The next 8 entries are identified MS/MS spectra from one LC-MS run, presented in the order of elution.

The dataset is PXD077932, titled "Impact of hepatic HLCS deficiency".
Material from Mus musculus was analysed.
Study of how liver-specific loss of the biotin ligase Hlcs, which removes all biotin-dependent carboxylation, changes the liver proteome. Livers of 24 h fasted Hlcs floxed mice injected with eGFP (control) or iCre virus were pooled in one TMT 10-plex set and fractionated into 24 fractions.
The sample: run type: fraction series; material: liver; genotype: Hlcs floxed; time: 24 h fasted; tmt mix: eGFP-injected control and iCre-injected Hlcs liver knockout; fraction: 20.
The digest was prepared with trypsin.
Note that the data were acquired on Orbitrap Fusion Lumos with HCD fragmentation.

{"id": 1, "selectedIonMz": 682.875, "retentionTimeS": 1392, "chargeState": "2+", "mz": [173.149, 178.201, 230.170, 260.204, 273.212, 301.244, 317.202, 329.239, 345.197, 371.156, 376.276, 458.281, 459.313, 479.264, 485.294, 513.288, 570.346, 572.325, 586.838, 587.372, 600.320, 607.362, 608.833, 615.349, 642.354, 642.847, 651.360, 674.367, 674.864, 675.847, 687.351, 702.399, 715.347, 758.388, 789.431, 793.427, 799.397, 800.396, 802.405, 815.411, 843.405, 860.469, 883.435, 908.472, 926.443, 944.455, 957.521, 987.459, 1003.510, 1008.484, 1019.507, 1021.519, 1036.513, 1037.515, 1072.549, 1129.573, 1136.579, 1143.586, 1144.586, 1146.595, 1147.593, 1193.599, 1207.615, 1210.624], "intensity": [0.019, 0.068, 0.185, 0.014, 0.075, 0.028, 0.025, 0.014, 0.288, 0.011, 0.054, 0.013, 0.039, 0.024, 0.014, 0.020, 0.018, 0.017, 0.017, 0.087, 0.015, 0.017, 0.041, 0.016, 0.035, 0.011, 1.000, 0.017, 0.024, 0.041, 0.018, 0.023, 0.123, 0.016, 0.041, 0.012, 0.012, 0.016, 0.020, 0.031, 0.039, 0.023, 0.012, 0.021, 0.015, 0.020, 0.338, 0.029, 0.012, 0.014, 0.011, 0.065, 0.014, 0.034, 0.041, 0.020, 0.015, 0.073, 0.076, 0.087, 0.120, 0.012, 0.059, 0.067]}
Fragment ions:
mz,ion
376.28,y1 +K[+229.1629]
607.36,y4 +SGS
793.43,y6 +GE
1036.51,y8 +EN
329.24,b1 +[+229.1629]-V
458.28,b2 +E
572.33,b3 +N
758.39,b5 +GE
301.24,a1
674.37,precursor-NH3++
230.17,cleaved tag
674.86,precursor-NH3++ M+1
Peptide candidates: {"[+229.1629]-VENGESGSK[+229.1629]": 0.90}
Bond coverage: 5 of 8 | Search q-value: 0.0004 | Source protein: Myosin light chain kinase, smooth muscle (Mylk, Q6PDN3) | Protein positions: 1308-1316 | Neutral mass: 1363.735 Da | Stretches of unproven order: G4-E5, S6-S8
Further peaks fit a co-eluting peptide: [+229.1629]-DPASDQM[+15.9949]K[+229.1629] [z=2] - b3 513.29, b4 600.32, b5 715.35, b6 843.41, y7 1021.52

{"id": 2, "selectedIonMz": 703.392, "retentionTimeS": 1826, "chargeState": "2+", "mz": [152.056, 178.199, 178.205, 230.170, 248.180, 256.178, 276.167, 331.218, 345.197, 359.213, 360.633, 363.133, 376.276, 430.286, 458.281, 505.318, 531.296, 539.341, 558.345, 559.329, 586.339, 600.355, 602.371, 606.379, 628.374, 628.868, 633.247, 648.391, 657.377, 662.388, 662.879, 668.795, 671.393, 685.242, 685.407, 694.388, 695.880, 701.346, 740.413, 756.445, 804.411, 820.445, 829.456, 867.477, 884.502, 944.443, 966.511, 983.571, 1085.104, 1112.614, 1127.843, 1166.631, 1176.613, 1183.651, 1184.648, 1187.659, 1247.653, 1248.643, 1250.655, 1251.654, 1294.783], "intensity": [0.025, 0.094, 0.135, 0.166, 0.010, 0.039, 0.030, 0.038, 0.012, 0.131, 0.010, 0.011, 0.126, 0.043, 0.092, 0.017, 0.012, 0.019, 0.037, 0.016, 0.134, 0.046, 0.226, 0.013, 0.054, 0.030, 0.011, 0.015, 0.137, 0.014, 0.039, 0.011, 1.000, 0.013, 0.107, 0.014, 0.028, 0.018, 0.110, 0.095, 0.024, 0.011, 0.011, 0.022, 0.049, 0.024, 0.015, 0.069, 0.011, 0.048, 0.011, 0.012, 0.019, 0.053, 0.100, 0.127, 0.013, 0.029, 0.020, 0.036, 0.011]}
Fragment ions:
mz,ion
376.28,y1 +K[+229.1629]
505.32,y2 +E
602.37,y3 +P
820.45,y5 +AM[+15.9949]
359.21,b1 +[+229.1629]-E
458.28,b2 +V
586.34,b3 +Q
657.38,b4 +A
804.41,b5 +M[+15.9949]
685.41,y4-CH4SO
756.45,y5-CH4SO
884.50,y6-CH4SO
983.57,y7-CH4SO
740.41,b5-CH4SO
966.51,b7-CH4SO
331.22,a1
430.29,a2
558.35,a3
671.39,precursor-CH4SO++
694.39,precursor-H2O++
230.17,cleaved tag
Peptide candidates: {"[+229.1629]-EVQAM[+15.9949]PEK[+229.1629]": 0.99}
Bond coverage: 7 of 7 | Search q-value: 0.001 | Source protein: Intermembrane lipid transfer protein VPS13C (Vps13c, Q8BX70) | Protein positions: 1054-1061 | Neutral mass: 1404.769 Da | Stretches of unproven order: none

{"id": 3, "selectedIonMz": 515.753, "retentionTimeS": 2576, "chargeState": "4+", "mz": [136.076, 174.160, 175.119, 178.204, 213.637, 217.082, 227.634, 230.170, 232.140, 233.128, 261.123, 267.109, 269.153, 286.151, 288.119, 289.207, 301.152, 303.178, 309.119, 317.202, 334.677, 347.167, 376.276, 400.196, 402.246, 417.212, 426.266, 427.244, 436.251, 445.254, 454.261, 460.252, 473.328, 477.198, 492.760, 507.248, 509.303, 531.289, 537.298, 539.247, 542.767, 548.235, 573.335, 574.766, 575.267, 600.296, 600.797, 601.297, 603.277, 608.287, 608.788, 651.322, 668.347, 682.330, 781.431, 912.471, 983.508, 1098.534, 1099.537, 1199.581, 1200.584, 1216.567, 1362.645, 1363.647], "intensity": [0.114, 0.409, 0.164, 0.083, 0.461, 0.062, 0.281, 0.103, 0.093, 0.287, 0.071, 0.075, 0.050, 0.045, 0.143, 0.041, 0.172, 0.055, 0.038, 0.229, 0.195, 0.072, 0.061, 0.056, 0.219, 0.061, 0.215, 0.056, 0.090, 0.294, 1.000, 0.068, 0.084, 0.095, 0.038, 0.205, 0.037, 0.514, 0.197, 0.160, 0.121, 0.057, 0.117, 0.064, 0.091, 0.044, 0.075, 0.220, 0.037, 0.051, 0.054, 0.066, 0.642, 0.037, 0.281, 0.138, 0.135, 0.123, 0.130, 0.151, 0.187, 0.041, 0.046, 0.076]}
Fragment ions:
mz,ion
175.12,y1 +R
303.18,y2 +Q
402.25,y3 +V
531.29,y4 +E
668.35,y5 +H
334.68,y5++
781.43,y6 +I
912.47,y7 +M
983.51,y8 +A
1098.53,y9 +D
1199.58,y10 +T
600.30,y10++
1362.65,y11 +Y
317.20,b1 +[+229.1629]-S
454.26,b2 +H
227.63,b2++
601.30,b3 +M[+15.9949]
301.15,b3++
539.25,b7++
574.77,b8++ +A
286.15,y2-NH3
651.32,y5-NH3
436.25,b2-H2O
537.30,b3-CH4SO
289.21,a1
426.27,a2
217.08,int TD
233.13,int PY-CO
261.12,int PY
267.11,int HE
288.12,int TDA
477.20,int PYTD
548.24,int PYTDA
136.08,Y immonium
230.17,cleaved tag
575.27,b8++ M+1
1099.54,y9 M+1
1200.58,y10 M+1
1363.65,y11 M+1
Peptide candidates: {"[+229.1629]-SHM[+15.9949]PYTDAMIHEVQR": 0.99}
Bond coverage: 14 of 14 | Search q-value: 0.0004 | Neutral mass: 2058.983 Da | Stretches of unproven order: none

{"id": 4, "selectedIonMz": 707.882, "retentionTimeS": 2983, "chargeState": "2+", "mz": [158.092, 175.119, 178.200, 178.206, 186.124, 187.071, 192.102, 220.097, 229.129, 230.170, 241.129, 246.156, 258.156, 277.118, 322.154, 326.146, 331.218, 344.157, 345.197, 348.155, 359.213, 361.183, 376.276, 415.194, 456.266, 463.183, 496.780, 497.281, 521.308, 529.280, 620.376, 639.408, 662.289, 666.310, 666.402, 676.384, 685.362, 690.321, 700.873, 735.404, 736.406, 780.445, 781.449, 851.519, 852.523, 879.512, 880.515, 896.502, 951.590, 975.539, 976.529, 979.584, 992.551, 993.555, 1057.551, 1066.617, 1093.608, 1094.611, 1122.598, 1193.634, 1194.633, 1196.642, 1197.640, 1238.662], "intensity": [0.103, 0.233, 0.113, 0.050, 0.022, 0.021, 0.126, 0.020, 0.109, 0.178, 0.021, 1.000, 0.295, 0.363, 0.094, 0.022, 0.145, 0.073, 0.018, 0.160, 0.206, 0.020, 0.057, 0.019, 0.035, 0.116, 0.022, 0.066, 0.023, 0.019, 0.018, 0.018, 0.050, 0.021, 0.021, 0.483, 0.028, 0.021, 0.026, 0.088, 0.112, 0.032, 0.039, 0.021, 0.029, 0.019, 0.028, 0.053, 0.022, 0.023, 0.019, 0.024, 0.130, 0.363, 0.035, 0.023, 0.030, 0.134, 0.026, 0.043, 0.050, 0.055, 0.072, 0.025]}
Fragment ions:
mz,ion
175.12,y1 +R
322.15,y2 +M[+15.9949]
359.21,b1 +[+229.1629]-E
456.27,b2 +P
666.40,b4 +PL
780.45,b6 +GG
879.51,b7 +V
1093.61,b9 +VD
158.09,y1-NH3
258.16,y2-CH4SO
685.36,y7-CH4SO
992.55,y10-CH4SO
331.22,a1
851.52,a7
230.17,cleaved tag
Peptide candidates: {"[+229.1629]-EPPLGGVVDM[+15.9949]R": 0.99}
Bond coverage: 7 of 10 | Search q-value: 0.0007 | Source protein: SHC-transforming protein 1 (Shc1, P98083) | Protein positions: 357-367 | Neutral mass: 1413.749 Da | Stretches of unproven order: P3-L4, V8-D9

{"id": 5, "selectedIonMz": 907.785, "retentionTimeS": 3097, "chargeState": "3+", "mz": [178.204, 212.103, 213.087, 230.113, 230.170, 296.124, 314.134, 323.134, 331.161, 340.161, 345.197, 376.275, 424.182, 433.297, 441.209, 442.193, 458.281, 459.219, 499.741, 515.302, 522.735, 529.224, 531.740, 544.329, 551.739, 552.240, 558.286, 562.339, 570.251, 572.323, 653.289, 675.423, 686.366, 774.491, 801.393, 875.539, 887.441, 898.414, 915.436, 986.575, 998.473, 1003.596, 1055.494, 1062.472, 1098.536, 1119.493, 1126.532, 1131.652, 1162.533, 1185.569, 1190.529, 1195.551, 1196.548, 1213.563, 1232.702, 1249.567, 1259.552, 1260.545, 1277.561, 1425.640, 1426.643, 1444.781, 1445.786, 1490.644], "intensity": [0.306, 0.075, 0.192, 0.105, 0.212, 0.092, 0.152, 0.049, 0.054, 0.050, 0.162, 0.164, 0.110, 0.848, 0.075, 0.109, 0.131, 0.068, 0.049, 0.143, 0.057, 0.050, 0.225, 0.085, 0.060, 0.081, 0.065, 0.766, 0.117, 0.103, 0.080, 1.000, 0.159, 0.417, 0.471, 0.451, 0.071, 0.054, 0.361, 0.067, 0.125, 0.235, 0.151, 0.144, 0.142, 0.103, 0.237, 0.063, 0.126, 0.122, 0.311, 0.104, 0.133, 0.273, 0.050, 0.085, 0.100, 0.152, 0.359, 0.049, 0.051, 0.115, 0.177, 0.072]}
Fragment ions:
mz,ion
376.28,y1 +K[+229.1629]
433.30,y2 +G
562.34,y3 +E
675.42,y4 +I
774.49,y5 +V
875.54,y6 +T
1003.60,y7 +Q
1131.65,y8 +Q
1232.70,y9 +T
1444.78,y11 +PD
345.20,b1 +[+229.1629]-D
458.28,b2 +L
515.30,b3 +G
572.32,b4 +G
686.37,b5 +N
801.39,b6 +D
915.44,b7 +N
1062.47,b8 +M[+15.9949]
1119.49,b9 +G
1190.53,b10 +A
1277.56,b11 +S
544.33,y3-H2O
986.58,y7-NH3
898.41,b7-NH3
998.47,b8-CH4SO
1055.49,b9-CH4SO
1126.53,b10-CH4SO
1213.56,b11-CH4SO
1259.55,b11-H2O
1260.55,b11-NH3
1425.64,b13-CH4SO
887.44,a7
1162.53,a10
1249.57,a11
212.10,int TQ-H2O
213.09,int PD
230.11,int TQ
296.12,int PDT-H2O
314.13,int PDT
442.19,int PDTQ
459.22,int TQQT
570.25,int PDTQQ
230.17,cleaved tag
1426.64,b13-CH4SO M+1
1445.79,y11 M+1
Peptide candidates: {"[+229.1629]-DLGGNDNM[+15.9949]GASPDTQQTVIEGK[+229.1629]": 0.99}
Bond coverage: 20 of 21 | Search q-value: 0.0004 | Source protein: Polymeric immunoglobulin receptor (Pigr, O70570) | Protein positions: 698-719 | Neutral mass: 2720.333 Da | Stretches of unproven order: P12-D13

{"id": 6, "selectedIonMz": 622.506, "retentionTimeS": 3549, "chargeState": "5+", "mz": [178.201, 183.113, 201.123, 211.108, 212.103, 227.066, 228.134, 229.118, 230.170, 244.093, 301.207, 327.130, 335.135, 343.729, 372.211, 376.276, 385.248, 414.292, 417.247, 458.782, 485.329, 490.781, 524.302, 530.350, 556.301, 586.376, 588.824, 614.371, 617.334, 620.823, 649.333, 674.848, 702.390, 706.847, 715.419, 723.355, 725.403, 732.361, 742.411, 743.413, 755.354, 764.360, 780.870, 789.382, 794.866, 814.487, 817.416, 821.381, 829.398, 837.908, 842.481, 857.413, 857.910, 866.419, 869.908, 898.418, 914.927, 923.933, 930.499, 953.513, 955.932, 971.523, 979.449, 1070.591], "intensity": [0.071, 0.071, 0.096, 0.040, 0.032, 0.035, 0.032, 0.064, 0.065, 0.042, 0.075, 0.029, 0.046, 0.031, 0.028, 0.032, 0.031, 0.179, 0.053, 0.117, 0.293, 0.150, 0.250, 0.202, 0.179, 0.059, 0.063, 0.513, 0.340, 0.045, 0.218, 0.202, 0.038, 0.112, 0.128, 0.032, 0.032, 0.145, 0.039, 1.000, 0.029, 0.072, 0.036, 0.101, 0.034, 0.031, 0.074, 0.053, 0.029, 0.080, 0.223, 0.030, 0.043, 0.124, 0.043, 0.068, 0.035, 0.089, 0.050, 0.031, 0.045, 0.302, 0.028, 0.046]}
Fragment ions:
mz,ion
376.28,y1 +K[+229.1629]
530.35,y3 +PG
343.73,y4++ +R
417.25,y5++ +M[+15.9949]
490.78,y6++ +F
556.30,y7++ +M
620.82,y8++ +E
649.33,y9++ +G
706.85,y10++ +D
764.36,y11++ +D
821.38,y12++ +N
869.91,y13++ +P
898.42,y14++ +G
955.93,y15++ +D
301.21,b1 +[+229.1629]-A
414.29,b2 +L
485.33,b3 +A
614.37,b4 +E
743.41,b5 +E
842.48,b6 +V
971.52,b7 +E
1070.59,b8 +V
385.25,y5-CH4SO++
458.78,y6-CH4SO++
524.30,y7-CH4SO++
588.82,y8-CH4SO++
617.33,y9-CH4SO++
674.85,y10-CH4SO++
732.36,y11-CH4SO++
755.35,y11-H2O++
789.38,y12-CH4SO++
837.91,y13-CH4SO++
866.42,y14-CH4SO++
923.93,y15-CH4SO++
725.40,b5-H2O
953.51,b7-H2O
586.38,a4
715.42,a5
814.49,a6
201.12,int EV-CO
211.11,int EV-H2O
212.10,int PN
228.13,int VQ
229.12,int EV
244.09,int QD
327.13,int PND
230.17,cleaved tag
Peptide candidates: {"[+229.1629]-ALAEEVEVQDGPNDDGEMFM[+15.9949]RPGK[+229.1629]": 0.95}
Bond coverage: 22 of 23 | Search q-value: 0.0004 | Source protein: Cytochrome c1, heme protein, mitochondrial (Cyc1, Q9D0M3) | Protein positions: 147-170 | Neutral mass: 3107.494 Da | Stretches of unproven order: P22-G23

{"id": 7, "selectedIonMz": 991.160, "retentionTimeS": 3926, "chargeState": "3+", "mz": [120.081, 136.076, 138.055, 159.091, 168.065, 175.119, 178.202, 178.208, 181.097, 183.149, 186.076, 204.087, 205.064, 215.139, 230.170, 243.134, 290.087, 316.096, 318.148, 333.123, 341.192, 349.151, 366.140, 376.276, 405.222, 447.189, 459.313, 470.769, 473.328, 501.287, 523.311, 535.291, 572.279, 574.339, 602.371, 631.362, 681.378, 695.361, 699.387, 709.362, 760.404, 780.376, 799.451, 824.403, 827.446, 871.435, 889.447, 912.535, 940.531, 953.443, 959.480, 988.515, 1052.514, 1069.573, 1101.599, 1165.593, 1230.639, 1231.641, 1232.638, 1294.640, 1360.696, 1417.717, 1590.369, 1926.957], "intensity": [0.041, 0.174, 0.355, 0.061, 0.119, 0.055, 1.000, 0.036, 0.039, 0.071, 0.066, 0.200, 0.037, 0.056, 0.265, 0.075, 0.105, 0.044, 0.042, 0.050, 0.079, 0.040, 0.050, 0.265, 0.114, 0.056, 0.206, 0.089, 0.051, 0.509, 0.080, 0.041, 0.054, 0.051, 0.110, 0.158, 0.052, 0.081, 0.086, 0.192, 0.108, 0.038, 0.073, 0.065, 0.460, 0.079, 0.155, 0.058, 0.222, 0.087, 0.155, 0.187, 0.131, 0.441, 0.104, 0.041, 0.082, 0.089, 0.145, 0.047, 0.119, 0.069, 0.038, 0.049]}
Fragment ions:
mz,ion
376.28,y1 +K[+229.1629]
523.31,y2 +M[+15.9949]
695.36,y4 +GD
824.40,y5 +E
953.44,y6 +E
1052.51,y7 +V
1165.59,y8 +I
1294.64,y9 +E
501.29,b3 +[+229.1629]-GVD
699.39,b5 +PT
827.45,b6 +Q
940.53,b7 +I
1069.57,b8 +E
1232.64,b9 +Y
1360.70,b10 +Q
1417.72,b11 +G
459.31,y2-CH4SO
574.34,y3-CH4SO
631.36,y4-CH4SO
760.40,y5-CH4SO
889.45,y6-CH4SO
988.52,y7-CH4SO
1101.60,y8-CH4SO
1230.64,y9-CH4SO
681.38,b5-H2O
799.45,a6
912.54,a7
318.15,int GM[+15.9949]I
333.12,int QGM[+15.9949]
349.15,int YQG
447.19,int GM[+15.9949]IE
136.08,Y immonium
230.17,cleaved tag
1231.64,y9-CH4SO M+1
Peptide candidates: {"[+229.1629]-GVDPTQIEYQGM[+15.9949]IEIVEEGDM[+15.9949]K[+229.1629]": 0.99}
Bond coverage: 16 of 21 | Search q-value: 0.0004 | Source protein: Cold shock domain-containing protein E1 (Csde1, Q91W50) | Protein positions: 607-628 | Neutral mass: 2970.458 Da | Stretches of unproven order: G1-D3, P4-T5, M12-I13, G19-D20

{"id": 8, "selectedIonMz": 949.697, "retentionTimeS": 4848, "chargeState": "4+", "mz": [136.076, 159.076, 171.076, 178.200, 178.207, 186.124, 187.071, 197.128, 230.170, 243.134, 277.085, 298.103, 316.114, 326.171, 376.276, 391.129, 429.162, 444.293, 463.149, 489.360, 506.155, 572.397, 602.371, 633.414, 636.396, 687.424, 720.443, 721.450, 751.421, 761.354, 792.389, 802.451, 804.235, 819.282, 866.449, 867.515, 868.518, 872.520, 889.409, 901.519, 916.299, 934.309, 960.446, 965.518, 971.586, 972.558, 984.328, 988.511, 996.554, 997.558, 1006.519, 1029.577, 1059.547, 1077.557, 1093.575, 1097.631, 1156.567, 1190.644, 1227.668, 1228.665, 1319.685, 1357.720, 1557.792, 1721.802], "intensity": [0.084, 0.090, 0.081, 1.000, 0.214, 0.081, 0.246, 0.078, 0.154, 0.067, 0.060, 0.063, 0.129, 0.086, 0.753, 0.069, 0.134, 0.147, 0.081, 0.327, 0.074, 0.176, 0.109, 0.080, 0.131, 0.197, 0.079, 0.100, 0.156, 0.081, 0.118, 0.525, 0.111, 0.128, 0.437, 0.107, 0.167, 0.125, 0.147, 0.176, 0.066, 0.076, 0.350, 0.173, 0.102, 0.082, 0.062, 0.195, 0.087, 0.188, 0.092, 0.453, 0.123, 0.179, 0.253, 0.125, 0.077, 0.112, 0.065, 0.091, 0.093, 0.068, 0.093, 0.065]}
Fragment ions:
mz,ion
376.28,y1 +K[+229.1629]
489.36,y2 +L
636.40,y3 +M[+15.9949]
751.42,y4 +D
866.45,y5 +D
965.52,y6 +V
1093.58,y8 +GA
171.08,b2 +[+42.0106]-AG
429.16,b4 +EE
819.28,b7 +M[+15.9949]NE
934.31,b8 +D
572.40,y3-CH4SO
687.42,y4-CH4SO
802.45,y5-CH4SO
901.52,y6-CH4SO
972.56,y7-CH4SO
1029.58,y8-CH4SO
916.30,b8-H2O
298.10,int GEE-H2O
316.11,int GEE
326.17,int PVE
391.13,int EM[+15.9949]N
463.15,int GEEM[+15.9949]
506.16,int M[+15.9949]NED
136.08,Y immonium
230.17,cleaved tag
Peptide candidates: {"[+42.0106]-AGEEM[+15.9949]NEDYPVEIHESLTALESSLGAVDDM[+15.9949]LK[+229.1629]": 0.90}
Bond coverage: 11 of 31 | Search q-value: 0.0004 | Source protein: Nuclear nucleic acid-binding protein C1D (C1d, O35473) | Protein positions: 2-33 | Neutral mass: 3794.759 Da | Stretches of unproven order: A1-G2, M5-E7, Y9-L24, G25-A26
Further peaks fit a co-eluting peptide: [+229.1629]-EEGSEQAPVM[+15.9949]SEDELVSIIDGVLR [z=3] - y4 444.29, b5 761.35, y8 872.52, b6 889.41, b7 960.45, y9 971.59, b9 1156.57